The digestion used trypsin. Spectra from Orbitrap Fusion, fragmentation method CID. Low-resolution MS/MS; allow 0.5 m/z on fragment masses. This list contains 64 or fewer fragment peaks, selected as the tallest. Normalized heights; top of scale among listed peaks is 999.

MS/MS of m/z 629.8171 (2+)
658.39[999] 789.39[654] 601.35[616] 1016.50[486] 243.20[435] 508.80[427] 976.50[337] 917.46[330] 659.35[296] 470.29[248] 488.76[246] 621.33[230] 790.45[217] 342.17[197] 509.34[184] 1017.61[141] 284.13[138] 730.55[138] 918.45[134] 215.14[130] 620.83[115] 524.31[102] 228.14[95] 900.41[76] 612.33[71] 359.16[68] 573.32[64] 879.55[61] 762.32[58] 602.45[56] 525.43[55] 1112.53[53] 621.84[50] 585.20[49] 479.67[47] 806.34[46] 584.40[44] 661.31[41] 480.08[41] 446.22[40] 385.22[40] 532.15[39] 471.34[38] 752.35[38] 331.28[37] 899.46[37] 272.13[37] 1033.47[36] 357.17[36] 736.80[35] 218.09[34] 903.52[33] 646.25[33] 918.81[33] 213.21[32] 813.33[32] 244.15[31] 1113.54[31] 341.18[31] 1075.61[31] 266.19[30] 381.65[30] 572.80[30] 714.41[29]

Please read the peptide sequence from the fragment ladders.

The neutral mass calculated from the precursor m/z 629.8171 and charge 2+ is 1257.620 Da.

The y-ion series, read from the C-terminus, with a start of 19.018 (water plus a proton):
y2 218.09: +199.07 = perhaps A + K/Q (order unknown)
y3 331.28: +113.19 = L/I
y4 446.22: +114.94 = D
y6 658.39: +212.17 = perhaps D + P, or L/I + V (order unknown)
y7 789.39: +131.00 = M
y8 917.46: +128.07 = K/Q
y9 1016.50: +99.04 = V
From the last y ion to the whole peptide (MH+): 242.13 = perhaps E + L/I, or K/Q + N (order unknown)

The b series goes from the N-terminus, and its starting value is a proton (1.007):
b2 243.20: +242.19 = perhaps E + L/I, or K/Q + N (order unknown)
b3 342.17: +98.97 = V
b4 470.29: +128.12 = K/Q
b5 601.35: +131.06 = M
b7 813.33: +211.98 = perhaps D + P, or L/I + V (order unknown)
b? 1112.53: +299.20 = perhaps L/I + W (order unknown)
From: last b ion; to: whole peptide (MH+ - H2O); difference: 128.09 = K/Q

From b 1112.53, y 218.09 and the neutral mass: 70.99 = A

From these steps alone: <gap 242.19>V(K/Q)M<gap 211.98>DLA(K/Q). I and L are not distinguished.

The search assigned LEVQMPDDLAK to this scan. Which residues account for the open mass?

242.19: LE, 242.127 by calculation
211.98: PD, 212.080 by calculation
The whole peptide comes to 1257.627 Da, against 1257.620 measured.

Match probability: 99%
Annotated peaks: a2 215.14, y2 218.09, b2 243.20, y3 331.28, b3 342.17, y4 446.22, b4 470.29, b4+i 471.34, y9^2 508.80, b5 601.35, b5+i 602.45, p-18^2 620.83, y6 658.39, y6+i 659.35, y7 789.39, y7+i 790.45, b7 813.33, y8-18 899.46, y8 917.46, y8+i 918.45, y9 1016.50, y9+i 1017.61, b10 1112.53, b10+i 1113.54